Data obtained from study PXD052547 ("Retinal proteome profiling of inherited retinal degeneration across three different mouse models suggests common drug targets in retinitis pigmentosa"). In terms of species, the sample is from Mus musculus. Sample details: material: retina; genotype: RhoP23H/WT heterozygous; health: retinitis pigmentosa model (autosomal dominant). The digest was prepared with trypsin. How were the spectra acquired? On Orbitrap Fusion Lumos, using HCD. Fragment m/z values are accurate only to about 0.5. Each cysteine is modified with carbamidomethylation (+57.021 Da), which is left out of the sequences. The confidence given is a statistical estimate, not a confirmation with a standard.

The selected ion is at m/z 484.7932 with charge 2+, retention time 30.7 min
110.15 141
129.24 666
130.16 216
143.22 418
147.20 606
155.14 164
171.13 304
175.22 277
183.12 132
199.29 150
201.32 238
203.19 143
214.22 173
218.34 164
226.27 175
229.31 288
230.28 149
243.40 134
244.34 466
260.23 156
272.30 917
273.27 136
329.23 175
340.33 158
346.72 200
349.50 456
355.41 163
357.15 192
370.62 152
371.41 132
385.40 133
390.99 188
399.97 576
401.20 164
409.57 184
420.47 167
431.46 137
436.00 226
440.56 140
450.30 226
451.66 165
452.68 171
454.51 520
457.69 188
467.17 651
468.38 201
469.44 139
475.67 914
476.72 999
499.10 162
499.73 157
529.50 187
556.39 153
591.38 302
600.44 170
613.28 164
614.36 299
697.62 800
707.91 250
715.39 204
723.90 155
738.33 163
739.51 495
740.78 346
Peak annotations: 147.20 y1+ +K; 600.44 y5+; 697.62 y6+ +P; 349.50 y6++; 399.97 y7++ +T; 171.13 b2+ +GL; 272.30 b3+ +T; 129.24 y1-H2O+; 226.27 y2-H2O+; 450.30 b5-H2O+; 143.22 a2+; 244.34 y2+ or a3+; 475.67 precursor-H2O++; 476.72 precursor-NH3++
Top candidate: GLTPVKEPK, 98%
Mods: none
Formula: C44H77N11O13
Calculated monoisotopic mass: 967.5702 Da
Share of listed intensity explained: 43%
Cleavages seen: 4 of 8
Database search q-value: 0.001
Species: Mus musculus
Observed mass: 967.572 Da
Order not shown by the fragments: G1-L2, V5-P8